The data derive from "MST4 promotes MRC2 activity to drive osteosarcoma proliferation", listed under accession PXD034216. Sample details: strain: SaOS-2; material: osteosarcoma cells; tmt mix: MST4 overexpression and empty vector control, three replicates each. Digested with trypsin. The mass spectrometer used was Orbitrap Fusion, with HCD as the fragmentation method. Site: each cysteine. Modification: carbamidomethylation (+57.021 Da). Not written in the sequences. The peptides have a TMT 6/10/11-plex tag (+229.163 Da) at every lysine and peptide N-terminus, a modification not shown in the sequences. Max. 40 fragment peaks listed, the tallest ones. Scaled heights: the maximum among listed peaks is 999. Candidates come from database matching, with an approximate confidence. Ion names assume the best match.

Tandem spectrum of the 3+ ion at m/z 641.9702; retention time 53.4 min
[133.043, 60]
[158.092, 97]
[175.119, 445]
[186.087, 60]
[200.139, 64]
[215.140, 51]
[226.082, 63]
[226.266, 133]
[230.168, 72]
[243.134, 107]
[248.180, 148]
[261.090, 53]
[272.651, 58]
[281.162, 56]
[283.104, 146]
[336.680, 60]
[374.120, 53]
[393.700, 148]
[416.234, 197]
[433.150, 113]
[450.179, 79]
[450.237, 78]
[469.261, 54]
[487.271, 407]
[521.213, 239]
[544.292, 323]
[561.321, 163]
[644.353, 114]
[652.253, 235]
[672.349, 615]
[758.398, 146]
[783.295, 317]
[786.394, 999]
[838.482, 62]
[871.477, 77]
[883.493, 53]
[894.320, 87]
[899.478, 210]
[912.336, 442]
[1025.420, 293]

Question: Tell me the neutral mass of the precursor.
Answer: 1922.889 Da, obtained as 3 × (m/z − 1.00728).

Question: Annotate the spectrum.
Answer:
175.119  y1
450.179  y3
521.213  y4
652.253  y5
783.295  y6
912.336  y7
1025.420  y8
416.234  b2
487.271  b3
544.292  b4
672.349  b5
786.394  b6
899.478  b7
158.092  y1-NH3
433.150  y3-NH3
894.320  y7-H2O
469.261  b3-H2O
644.353  a5
758.398  a6
871.477  a7
186.087  GQ internal
215.140  LE-CO internal
243.134  LE internal
261.090  EM internal
133.043  immonium C(cam)
230.168  whole tag

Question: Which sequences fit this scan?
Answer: GEAGQNLLEMMACDR (0.99)

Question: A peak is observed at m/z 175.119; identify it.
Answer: The peak at m/z 175.119 is assigned to y1, which represents the last residue (R), charge 1+.

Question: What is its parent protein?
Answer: RANBP2-like and GRIP domain-containing protein 1 (RGPD1, P0DJD0), residues 328 to 342 (not unique: other genes encoding it, 4).